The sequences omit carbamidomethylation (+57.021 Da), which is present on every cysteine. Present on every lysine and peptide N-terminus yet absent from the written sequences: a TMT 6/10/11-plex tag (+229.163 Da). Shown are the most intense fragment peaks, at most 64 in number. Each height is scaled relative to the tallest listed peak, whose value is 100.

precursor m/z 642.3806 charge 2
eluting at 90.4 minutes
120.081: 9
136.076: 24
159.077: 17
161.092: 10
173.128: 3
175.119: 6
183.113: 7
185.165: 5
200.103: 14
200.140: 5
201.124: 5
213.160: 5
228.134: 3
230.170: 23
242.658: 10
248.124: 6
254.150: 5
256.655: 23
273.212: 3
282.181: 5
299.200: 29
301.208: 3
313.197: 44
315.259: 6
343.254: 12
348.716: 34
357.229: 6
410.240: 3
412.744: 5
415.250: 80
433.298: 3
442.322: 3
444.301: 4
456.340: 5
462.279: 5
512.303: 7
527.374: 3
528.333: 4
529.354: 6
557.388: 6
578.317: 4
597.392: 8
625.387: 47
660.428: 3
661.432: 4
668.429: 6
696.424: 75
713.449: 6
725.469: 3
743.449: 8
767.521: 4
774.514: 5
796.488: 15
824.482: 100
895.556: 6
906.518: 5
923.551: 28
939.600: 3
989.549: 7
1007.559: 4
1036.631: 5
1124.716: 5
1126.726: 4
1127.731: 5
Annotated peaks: 159.077 (int SA) | 161.092 (y(2)) | 173.128 (int LS-CO) | 183.113 (int LS-H2O) | 185.165 (int VL-CO) | 200.103 (int AQ) | 200.140 (int QV-CO) | 201.124 (int LS) | 213.160 (int VL) | 228.134 (int QV) | 230.170 (cleaved tag) | 248.124 (y(3)) | 273.212 (a(1)) | 282.181 (int PLA) | 301.208 (b(1)) | 410.240 (int PLAQ) | 415.250 (b(2)) | 512.303 (b(3)) | 597.392 (a(4)) | 625.387 (b(4)) | 668.429 (a(5)) | 696.424 (b(5)) | 796.488 (a(6)) | 824.482 (b(6)) | 895.556 (a(7)) | 906.518 (b(7)-NH3) | 923.551 (b(7)) | 1036.631 (b(8))
Leading candidate: ANPLAQVLSAA
Confidence in the match: 99%
Next best: none
Precursor mass error: +1.4 ppm
Bond coverage: 9 of 10
Observed mass: 1282.747 Da
Specificity: one end was not made by the enzyme
Residues whose order the peaks leave open: none

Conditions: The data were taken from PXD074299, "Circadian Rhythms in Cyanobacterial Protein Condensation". Organism of origin: Synechococcus elongatus PCC 7942 = FACHB-805. The sample: strain: PCC 7942; time: dusk; extract: insoluble pellet fraction. Cleaved with trypsin. Spectra from Orbitrap Fusion Lumos, fragmentation method HCD.